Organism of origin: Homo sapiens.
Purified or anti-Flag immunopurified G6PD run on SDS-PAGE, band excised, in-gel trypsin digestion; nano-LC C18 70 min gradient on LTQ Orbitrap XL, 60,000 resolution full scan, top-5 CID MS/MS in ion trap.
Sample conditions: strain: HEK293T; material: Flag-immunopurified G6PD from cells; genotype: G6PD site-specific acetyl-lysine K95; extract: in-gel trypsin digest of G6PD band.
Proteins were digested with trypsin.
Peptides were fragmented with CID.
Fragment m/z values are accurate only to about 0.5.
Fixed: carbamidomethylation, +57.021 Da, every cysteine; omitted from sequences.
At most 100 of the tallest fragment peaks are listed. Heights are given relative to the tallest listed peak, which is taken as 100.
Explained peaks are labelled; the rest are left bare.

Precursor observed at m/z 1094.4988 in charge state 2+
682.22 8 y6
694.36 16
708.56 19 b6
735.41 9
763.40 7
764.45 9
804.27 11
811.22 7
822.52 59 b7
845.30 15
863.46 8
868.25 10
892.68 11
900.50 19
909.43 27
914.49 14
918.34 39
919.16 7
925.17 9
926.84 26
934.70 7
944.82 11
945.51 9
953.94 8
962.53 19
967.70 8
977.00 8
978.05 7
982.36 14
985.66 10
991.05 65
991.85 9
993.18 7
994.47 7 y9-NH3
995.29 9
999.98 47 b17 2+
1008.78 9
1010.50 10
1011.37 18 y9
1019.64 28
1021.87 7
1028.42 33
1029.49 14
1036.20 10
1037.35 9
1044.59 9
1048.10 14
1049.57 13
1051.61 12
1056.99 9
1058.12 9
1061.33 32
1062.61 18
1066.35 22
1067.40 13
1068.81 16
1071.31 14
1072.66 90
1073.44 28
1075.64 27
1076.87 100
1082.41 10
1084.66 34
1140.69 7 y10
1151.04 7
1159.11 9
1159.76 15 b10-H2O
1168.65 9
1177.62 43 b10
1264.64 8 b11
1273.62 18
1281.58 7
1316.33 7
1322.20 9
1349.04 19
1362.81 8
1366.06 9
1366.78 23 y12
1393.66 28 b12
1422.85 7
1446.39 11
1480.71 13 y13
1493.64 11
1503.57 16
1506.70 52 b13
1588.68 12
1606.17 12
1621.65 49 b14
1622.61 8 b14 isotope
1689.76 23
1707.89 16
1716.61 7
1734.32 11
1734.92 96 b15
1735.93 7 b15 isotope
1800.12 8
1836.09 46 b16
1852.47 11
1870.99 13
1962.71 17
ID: KPGMFFNPEESELDLTYGN (0.99)
Modified residues: none
Error: +0.0 ppm
Source protein: Glucose-6-phosphate 1-dehydrogenase (G6PD, P11413)
Termini: one end was not made by the enzyme
Residues whose order the peaks leave open: K1-F6, P8-E9, G18-N19